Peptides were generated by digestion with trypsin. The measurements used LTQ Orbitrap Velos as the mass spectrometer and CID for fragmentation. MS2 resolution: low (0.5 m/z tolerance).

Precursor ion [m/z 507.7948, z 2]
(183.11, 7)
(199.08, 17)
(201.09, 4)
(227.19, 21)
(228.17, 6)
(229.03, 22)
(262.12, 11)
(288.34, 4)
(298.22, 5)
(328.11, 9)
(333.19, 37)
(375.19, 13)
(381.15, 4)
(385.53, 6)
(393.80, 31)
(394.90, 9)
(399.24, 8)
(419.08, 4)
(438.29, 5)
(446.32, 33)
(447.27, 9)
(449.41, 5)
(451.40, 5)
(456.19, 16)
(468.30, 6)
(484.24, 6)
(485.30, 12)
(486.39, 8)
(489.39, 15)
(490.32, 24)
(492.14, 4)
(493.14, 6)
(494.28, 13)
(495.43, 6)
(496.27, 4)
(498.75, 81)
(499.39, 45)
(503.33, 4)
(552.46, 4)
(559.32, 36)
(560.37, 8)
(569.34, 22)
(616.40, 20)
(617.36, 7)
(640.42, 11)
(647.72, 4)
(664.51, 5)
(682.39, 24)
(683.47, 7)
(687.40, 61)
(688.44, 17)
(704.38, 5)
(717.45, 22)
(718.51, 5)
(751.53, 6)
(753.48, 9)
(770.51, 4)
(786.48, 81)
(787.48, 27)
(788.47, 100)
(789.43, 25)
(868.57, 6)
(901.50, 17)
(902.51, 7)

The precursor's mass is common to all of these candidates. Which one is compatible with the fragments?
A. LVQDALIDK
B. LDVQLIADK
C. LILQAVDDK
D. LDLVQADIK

Candidate B.

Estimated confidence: near certain, 99%
Fragment assignments:
498.75: prec-H2O++
786.48: y7
687.40: y6
333.19: y3
559.32: y5
446.32: y4
393.80: y7++
787.48: y7 isotope
682.39: b6
569.34: b5
229.03: b2
688.44: y6 isotope
901.50: y8
456.19: b4
262.12: y2
753.48: b7
328.11: b3
447.27: y4 isotope
560.37: y5 isotope
683.47: b6 isotope
902.51: y8 isotope
868.57: b8
664.51: b6-H2O
451.40: y8++
438.29: b4-H2O
201.09: a2